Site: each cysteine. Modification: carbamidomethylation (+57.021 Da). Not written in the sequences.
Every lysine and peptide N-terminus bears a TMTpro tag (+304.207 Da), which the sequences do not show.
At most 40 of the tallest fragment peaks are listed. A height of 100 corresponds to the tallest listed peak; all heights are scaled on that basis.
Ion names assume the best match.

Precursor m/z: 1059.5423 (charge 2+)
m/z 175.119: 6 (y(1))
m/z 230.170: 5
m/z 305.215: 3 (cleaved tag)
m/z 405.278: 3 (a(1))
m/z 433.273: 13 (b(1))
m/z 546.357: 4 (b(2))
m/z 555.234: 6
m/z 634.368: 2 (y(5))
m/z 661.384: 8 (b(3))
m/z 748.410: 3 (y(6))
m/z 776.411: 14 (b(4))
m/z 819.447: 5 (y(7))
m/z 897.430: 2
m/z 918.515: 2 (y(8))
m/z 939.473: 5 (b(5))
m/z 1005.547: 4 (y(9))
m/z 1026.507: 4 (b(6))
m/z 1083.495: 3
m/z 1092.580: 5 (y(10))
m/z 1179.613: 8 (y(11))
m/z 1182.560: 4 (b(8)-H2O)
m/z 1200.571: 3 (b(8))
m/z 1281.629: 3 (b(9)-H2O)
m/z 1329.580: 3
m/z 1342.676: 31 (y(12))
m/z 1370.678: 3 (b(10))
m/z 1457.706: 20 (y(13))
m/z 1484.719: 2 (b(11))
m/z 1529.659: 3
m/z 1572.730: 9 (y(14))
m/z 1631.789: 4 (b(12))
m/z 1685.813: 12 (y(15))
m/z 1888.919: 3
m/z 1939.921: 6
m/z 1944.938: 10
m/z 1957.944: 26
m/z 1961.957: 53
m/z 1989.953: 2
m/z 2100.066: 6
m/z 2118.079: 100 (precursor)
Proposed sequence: QLDDYSSSVANFLQAR (99%)
Molecular formula: C86[13C]7H145N23[15N]2O31; Theoretical neutral mass: 2117.0714 Da; Intensity explained: 69%; Bond coverage: 13 of 15; Neutral mass: 2117.070 Da; Residues whose order the peaks leave open: L13-A15

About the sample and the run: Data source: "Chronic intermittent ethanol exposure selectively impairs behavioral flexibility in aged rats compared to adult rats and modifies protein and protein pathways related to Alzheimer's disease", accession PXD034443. Organism of origin: Rattus norvegicus. Sample details: material: hippocampus; time: young adult (8 weeks old at start); tmt mix: ethanol gavage and water gavage rats; fraction: 5. Peptides were generated by digestion with trypsin. Instrument of acquisition: Q Exactive HF.